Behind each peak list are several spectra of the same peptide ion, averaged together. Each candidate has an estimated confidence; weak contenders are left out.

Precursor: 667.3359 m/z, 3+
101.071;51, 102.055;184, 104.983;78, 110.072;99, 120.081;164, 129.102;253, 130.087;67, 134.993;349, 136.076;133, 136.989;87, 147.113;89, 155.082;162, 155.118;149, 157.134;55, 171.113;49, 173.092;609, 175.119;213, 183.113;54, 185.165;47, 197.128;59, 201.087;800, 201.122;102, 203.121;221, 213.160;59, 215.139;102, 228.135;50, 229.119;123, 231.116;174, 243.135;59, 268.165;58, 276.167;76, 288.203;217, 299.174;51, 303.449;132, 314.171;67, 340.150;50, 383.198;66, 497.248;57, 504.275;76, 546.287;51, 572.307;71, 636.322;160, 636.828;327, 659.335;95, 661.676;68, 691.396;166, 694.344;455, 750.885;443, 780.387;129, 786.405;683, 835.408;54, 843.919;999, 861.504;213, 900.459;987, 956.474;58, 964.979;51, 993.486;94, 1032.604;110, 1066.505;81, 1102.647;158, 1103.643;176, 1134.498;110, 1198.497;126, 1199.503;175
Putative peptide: AELDALDEQIAREEELR (99%)
Formula: C83H138N24O33; Bond coverage: 11 of 16
Peak annotations: 101.07: imm(Q), 102.06: imm(E), 173.09: a2+, 175.12: y1+, 201.09: b2+, 201.12: LD-CO internal, 215.14: EL-CO internal, 229.12: LD internal, 243.14: EL internal, 288.20: y2+, 314.17: b3+, 546.29: y4+, 572.31: y9++, 636.83: y10++, 694.34: y11++, 750.89: y12++, 786.41: y13++, 835.41: y14-NH3++, 843.92: y14++, 900.46: y15++, 956.47: y16-NH3++, 964.98: y16++

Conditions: Source species: Escherichia coli. Peptide fragmentation: HCD.